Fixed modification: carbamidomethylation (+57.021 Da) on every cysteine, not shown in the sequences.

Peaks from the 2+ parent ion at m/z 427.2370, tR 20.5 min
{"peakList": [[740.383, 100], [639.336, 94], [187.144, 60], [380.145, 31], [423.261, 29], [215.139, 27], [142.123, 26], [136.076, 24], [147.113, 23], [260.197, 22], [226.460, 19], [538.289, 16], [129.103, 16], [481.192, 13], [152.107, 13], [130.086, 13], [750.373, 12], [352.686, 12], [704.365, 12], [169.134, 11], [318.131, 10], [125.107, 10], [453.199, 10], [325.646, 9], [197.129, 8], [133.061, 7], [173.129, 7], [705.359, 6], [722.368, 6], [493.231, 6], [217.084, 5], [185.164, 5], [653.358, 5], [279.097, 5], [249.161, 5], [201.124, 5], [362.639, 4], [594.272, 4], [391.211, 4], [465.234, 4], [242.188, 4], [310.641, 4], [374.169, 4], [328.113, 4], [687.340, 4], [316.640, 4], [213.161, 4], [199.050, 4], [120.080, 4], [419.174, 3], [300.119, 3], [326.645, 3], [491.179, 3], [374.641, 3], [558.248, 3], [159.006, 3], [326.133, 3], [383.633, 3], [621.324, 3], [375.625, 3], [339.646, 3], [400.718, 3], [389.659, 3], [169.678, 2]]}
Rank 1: LTTDYLK (very high, 99%)
Elemental formula: C39H64N8O13 | Mass error: +0.2 ppm | Share of listed intensity explained: 67% | Bonds covered: 6 of 6
Peak annotations: y1 at 147.113; y2 at 260.197; y3 at 423.261; y4 at 538.289; y5 at 639.336; y6 at 740.383; b2 at 215.139; b5 at 594.272; y1-H2O at 129.103; y1-NH3 at 130.086; y2-H2O at 242.188; y5-H2O at 621.324; y6-H2O at 722.368; b2-H2O at 197.129; a2 at 187.144; internal TD at 217.084; internal DY at 279.097; internal TTD-H2O at 300.119; internal TTD at 318.131; internal TDY at 380.145; internal TTDY at 481.192; internal TDYL at 493.231; immonium Y at 136.076

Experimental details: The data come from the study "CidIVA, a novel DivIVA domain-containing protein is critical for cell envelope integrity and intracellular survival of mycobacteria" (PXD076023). Sample conditions: organism: Mycobacterium smegmatis; material: cell lysate immunoprecipitate; treatment: anti-FLAG pull-down; time: 12 h growth. Proteolytic enzyme: trypsin. Acquired on orbitrap with HCD.